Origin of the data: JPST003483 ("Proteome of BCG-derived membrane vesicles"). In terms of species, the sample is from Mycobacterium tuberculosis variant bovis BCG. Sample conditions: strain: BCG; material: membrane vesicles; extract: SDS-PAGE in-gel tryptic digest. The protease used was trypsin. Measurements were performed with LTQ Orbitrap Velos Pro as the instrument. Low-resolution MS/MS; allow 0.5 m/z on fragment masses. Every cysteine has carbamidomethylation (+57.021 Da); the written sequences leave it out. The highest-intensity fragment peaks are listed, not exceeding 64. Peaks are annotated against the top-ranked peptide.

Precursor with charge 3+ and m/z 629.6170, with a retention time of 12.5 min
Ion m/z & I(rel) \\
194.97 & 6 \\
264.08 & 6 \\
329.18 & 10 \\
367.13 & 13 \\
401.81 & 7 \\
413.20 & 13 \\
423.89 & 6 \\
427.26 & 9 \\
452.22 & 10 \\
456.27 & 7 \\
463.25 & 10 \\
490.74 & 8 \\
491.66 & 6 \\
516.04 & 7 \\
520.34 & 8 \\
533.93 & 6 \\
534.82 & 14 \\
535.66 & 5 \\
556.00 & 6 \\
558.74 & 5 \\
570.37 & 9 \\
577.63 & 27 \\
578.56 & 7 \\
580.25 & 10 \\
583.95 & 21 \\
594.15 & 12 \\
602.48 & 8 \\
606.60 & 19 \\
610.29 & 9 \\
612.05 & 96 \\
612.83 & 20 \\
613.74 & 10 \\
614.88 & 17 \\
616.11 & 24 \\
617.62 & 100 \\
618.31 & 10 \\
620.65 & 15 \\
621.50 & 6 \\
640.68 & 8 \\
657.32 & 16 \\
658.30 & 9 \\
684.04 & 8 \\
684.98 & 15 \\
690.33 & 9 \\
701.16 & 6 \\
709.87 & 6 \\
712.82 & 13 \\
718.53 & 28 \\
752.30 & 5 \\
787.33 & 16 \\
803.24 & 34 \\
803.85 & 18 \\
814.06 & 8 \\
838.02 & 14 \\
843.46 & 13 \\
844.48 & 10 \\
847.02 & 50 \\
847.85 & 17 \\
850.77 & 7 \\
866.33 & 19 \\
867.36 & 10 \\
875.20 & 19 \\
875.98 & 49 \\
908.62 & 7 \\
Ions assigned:
194.97	b2
264.08	b3-H2O
329.18	y7++
367.13	b8++
452.22	b5
463.25	y5
490.74	y10++
520.34	y6
577.63	y12++
616.11	b13++
657.32	y7
658.30	y7 isotope
712.82	b15++
718.53	y15++
803.24	y17++
843.46	y9
847.02	y18++
Proposed peptide: HGSGLGHSSSHGQ[+0.9840]HGSGSGR, 95%
Mods: deamidation on Q13; Formula: C73H111N31O29; Monoisotopic mass: 1885.8164 Da; Mass error: +6.8 ppm; Backbone bonds with an ion: 9 of 19; Observed mass: 1885.829 Da